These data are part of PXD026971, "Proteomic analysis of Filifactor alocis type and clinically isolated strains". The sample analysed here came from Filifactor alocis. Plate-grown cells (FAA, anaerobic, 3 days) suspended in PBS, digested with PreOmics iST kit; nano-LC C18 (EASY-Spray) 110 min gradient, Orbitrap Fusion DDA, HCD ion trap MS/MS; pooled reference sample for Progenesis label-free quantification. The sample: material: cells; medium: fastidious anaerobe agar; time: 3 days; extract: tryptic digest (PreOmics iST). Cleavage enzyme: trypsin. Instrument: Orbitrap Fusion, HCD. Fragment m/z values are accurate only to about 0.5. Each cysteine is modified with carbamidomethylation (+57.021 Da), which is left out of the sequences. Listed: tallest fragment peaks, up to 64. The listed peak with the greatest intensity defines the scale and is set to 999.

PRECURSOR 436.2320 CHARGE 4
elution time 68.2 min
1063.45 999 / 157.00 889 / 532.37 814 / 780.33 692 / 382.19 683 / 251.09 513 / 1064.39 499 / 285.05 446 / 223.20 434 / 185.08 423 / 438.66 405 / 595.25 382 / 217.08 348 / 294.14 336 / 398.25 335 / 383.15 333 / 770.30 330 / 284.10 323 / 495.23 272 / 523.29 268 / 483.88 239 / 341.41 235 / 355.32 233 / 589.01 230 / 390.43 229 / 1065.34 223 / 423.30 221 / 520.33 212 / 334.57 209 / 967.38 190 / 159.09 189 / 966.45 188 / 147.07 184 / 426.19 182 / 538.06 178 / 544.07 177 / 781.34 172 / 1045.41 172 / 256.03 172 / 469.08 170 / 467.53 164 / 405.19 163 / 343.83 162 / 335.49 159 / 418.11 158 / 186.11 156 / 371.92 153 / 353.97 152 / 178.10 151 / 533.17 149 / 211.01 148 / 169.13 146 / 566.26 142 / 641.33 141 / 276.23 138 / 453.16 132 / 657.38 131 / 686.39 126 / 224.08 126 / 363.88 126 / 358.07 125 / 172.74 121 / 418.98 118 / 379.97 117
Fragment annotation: 147.07 [y1 +K], 294.14 [y2 +F], 423.30 [y3 +E], 595.25 [y5 +GD], 780.33 [y7 +GK], 966.45 [y8 +W], 1063.45 [y9 +P], 532.37 [y9 2+], 589.01 [y10 2+ +I], 657.38 [y11 2+ +H], 438.66 [y11 3+], 185.08 [b2 +IA], 566.26 [b5 +PFH], 284.10 [b5 2+], 405.19 [y3-H2O], 157.00 [a2], 483.88 [y8 2+ or b13 3+], 159.09 [immonium W], 781.34 [y7 isotope], 1064.39 [y9 isotope]
Call: IAPFHIPWGKGDEFK (99%)
Chemical formula: C85H120N20O20; Calculated mass: 1740.8988 Da; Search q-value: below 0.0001; Protein match: Translation elongation factor G (HMPREF0389_01086, D6GQW0); Residues: 146-160; Species: Filifactor alocis